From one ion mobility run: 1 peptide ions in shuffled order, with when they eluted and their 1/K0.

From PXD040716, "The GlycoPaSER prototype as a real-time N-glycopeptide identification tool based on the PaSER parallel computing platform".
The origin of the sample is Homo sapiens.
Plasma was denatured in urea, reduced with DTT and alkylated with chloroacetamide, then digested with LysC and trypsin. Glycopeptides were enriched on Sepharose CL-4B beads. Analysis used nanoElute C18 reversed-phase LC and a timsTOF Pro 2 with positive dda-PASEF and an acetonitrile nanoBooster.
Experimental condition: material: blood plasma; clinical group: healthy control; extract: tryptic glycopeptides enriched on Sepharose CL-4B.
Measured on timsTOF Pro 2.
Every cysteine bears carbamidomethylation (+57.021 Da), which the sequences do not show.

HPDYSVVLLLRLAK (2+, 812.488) RT 12.8 min; 1/K0 = 1.183